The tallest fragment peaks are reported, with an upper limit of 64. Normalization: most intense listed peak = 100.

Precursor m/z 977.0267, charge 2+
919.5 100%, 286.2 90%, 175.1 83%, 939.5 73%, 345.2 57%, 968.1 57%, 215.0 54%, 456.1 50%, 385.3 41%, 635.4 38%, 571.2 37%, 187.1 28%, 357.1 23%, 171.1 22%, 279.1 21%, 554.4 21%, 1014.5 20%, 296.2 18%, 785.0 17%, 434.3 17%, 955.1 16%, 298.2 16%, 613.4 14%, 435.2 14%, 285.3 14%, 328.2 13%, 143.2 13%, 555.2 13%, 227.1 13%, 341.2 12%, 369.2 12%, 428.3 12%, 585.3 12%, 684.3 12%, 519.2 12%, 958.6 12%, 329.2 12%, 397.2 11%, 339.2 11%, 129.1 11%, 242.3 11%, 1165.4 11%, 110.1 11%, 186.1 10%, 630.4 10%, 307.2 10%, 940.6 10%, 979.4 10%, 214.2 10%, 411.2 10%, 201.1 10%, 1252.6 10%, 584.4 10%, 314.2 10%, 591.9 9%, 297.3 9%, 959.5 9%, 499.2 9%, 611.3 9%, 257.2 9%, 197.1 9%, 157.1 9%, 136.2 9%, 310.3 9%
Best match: DVAVAVESSRPGTIPEAVR
Confidence: very strong, 99%
Alternative assignments: none
Mods: none; Theoretical neutral mass: 1952.0327 Da; Error: +3.1 ppm; Explained intensity: 62%; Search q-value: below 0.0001; Protein match: Uncharacterized protein (SPN3US_0047, G5DEE0); Position in protein: 69-87; Taxon: Salmonella phage; Observed mass: 1952.039 Da
Peak labels:
919.5 100% <y18²⁺>, 286.2 90% <b3>, 175.1 83% <y1>, 939.5 73% <y9>, 345.2 57% <y3>, 968.1 57% <parent-H2O²⁺>, 215.0 54% <b2>, 456.1 50% <b5>, 385.3 41% <b4>, 635.4 38% <y12²⁺ or b13²⁺>, 571.2 37% <y5>, 187.1 28% <a2>, 357.1 23% <a4>, 171.1 22% <?>, 279.1 21% <?>, 554.4 21% <?>, 1014.5 20% <b10>, 296.2 18% <?>, 785.0 17% <y15²⁺>, 434.3 17% <?>, 955.1 16% <?>, 298.2 16% <?>, 613.4 14% <?>, 435.2 14% <?>, 285.3 14% <?>, 328.2 13% <?>, 143.2 13% <?>, 555.2 13% <b6>, 227.1 13% <?>, 341.2 12% <?>, 369.2 12% <?>, 428.3 12% <a5>, 585.3 12% <?>, 684.3 12% <b7 or y6>, 519.2 12% <?>, 958.6 12% <?>, 329.2 12% <?>, 397.2 11% <?>, 339.2 11% <?>, 129.1 11% <?>, 242.3 11% <?>, 1165.4 11% <?>, 110.1 11% <?>, 186.1 10% <?>, 630.4 10% <?>, 307.2 10% <?>, 940.6 10% <y9 iso1>, 979.4 10% <?>, 214.2 10% <?>, 411.2 10% <?>, 201.1 10% <?>, 1252.6 10% <y12-NH3 or b13-NH3>, 584.4 10% <?>, 314.2 10% <?>, 591.9 9% <y11²⁺>, 297.3 9% <?>, 959.5 9% <?>, 499.2 9% <?>, 611.3 9% <?>, 257.2 9% <?>, 197.1 9% <?>, 157.1 9% <y1-H2O>, 136.2 9% <?>, 310.3 9% <?>

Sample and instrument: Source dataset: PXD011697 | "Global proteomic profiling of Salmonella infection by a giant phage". Species sampled: Salmonella phage SPN3US. Conditions of this sample: material: cells; medium: M9CA medium with glucose. Enzymatic digestion was performed using trypsin. Mass spectrometer used: Orbitrap Fusion Lumos. MS2 resolution: low (0.5 m/z tolerance).